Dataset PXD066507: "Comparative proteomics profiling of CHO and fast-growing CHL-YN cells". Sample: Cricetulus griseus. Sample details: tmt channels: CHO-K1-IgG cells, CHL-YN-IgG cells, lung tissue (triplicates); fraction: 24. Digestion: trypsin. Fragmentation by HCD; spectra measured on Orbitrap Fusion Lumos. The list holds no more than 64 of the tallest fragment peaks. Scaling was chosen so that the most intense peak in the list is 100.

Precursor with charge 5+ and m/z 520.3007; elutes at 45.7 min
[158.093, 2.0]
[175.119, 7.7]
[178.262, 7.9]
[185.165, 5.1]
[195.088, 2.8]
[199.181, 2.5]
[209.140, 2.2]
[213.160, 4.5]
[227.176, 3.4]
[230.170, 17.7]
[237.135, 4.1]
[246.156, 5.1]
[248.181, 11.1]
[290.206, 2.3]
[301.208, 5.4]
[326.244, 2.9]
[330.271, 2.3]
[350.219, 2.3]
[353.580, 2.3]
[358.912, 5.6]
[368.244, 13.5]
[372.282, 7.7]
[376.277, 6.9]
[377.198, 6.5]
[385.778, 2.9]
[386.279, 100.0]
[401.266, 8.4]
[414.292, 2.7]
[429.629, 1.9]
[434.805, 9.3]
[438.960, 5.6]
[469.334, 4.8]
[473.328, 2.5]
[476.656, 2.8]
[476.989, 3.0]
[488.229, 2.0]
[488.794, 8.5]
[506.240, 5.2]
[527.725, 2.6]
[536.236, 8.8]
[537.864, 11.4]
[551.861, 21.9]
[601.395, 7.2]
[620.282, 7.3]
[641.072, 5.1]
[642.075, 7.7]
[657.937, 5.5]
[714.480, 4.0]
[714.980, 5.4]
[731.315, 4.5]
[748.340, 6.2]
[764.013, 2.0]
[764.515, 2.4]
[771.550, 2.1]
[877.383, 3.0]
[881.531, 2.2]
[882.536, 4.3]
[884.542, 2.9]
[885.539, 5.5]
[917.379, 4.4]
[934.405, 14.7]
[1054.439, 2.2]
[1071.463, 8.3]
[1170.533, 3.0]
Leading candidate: [TMT6plex]-ALK[TMT6plex]PPHVILVHGEQNEMAR (0.99)
PTMs: a TMT 6/10/11-plex tag on the N-terminus and a TMT 6/10/11-plex tag on K3
Chemical formula: C110[13C]8H195N31[15N]2O30S
Matched intensity: 76%
Bond coverage: 17 of 18
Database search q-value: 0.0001
Species: Cricetulus griseus
Precursor neutral mass: 2596.467 Da
Order not fixed by the main ion series: P5-H6
Identified fragments: 386.28 [b3²⁺], 551.86 [b6²⁺], 230.17 [whole tag], 934.41 [y8], 368.24 [b6³⁺], 434.81 [b4²⁺], 536.24 [y9²⁺], 401.27 [b7³⁺], 1071.46 [y9], 175.12 [y1], 620.28 [y5], 601.40 [b7²⁺], 377.20 [y3], 748.34 [y6], 438.96 [b8³⁺], 657.94 [b8²⁺], 714.98 [b9²⁺ M+1], 301.21 [b1], 506.24 [y4], 246.16 [y2], 185.17 [internal-VI-CO], 213.16 [internal-VI], 731.32 [y6-NH3], 917.38 [y8-NH3], 237.14 [internal-HV], 714.48 [b9²⁺], 227.18 [internal-IL], 1170.53 [y10], 877.38 [y7], 476.99 [b9³⁺ M+1], 326.24 [internal-VIL], 476.66 [b9³⁺], 195.09 [internal-HG], 414.29 [b2], 527.73 [y9-NH3²⁺], 199.18 [internal-IL-CO], 764.52 [b10²⁺ M+1], 350.22 [internal-HVI], 1054.44 [y9-NH3], 209.14 [internal-HV-CO], 771.55 [b3], 764.01 [b10²⁺], 158.09 [y1-NH3], 488.23 [y4-H2O]